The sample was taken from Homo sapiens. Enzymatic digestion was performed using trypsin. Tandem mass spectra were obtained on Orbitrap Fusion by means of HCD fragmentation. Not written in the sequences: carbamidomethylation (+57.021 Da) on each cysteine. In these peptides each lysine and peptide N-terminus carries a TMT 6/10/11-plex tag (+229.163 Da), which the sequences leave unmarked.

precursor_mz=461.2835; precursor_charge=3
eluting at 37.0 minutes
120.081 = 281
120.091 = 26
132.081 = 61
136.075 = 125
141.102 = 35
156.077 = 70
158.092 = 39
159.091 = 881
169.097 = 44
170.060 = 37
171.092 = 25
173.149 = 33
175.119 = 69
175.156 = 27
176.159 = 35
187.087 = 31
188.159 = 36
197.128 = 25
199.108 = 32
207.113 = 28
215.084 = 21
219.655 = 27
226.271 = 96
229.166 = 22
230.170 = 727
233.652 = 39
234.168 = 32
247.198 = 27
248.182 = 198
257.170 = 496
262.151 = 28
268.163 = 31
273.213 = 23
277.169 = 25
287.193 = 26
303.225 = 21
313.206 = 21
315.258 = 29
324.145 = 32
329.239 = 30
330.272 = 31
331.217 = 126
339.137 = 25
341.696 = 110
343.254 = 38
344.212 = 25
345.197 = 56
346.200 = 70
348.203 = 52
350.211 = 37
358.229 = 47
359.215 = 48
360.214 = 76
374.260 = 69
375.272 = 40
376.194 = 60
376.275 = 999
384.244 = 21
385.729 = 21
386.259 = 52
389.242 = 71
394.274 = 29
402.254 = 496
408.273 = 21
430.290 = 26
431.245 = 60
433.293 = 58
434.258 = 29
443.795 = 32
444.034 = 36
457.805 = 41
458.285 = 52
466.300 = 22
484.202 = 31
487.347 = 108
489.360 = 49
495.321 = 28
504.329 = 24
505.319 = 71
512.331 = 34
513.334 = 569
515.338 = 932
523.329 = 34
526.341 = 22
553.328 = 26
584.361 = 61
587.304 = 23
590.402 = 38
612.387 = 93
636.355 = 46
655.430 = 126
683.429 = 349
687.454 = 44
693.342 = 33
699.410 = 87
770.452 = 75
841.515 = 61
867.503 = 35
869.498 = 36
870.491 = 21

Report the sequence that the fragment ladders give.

A neutral mass of 1380.829 Da follows from the precursor at m/z 461.2835 with charge 3+.

y series read C-terminus first; origin at water plus a proton (19.018):
y1 376.275: +357.257 = K(+229.16)
y2 513.334: +137.059 = H
y3 699.410: +186.076 = W
y4 770.452: +71.042 = A
y5 867.503: +97.051 = P
From the last y ion to the intact peptide (MH+): 514.33 = a gap of unknown composition

With a proton (1.007) as the starting point, the b ladder from the N-terminus reads:
b1 331.217: +330.210 = T with the terminal +229.16
b2 402.254: +71.037 = A
b3 515.338: +113.084 = L/I
b4 612.387: +97.049 = P
b5 683.429: +71.042 = A
From the final b ion to the full peptide (MH+, water subtracted): 680.40 = a gap of unknown composition

The peptide assignment is TALPAWHK, for which the calculated mass is 1380.828 Da. The steps do not tell L from I, so the letters chosen there are not shown by the ladders.

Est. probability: 0.99
Explained peaks: 141.102 is int. PA-CO, 159.091 is W immonium, 169.097 is int. PA, 230.170 is intact tag, 257.170 is y2++, 303.225 is a1, 324.145 is int. WH, 331.217 is b1, 341.696 is y3-NH3++, 350.211 is y3++, 374.260 is a2, 376.275 is y1, 384.244 is b2-H2O, 385.729 is y4++, 402.254 is b2, 434.258 is y5++, 487.347 is a3, 495.321 is y2-H2O, 513.334 is y2, 515.338 is b3, 612.387 is b4, 655.430 is a5, 683.429 is b5, 699.410 is y3, 770.452 is y4, 867.503 is y5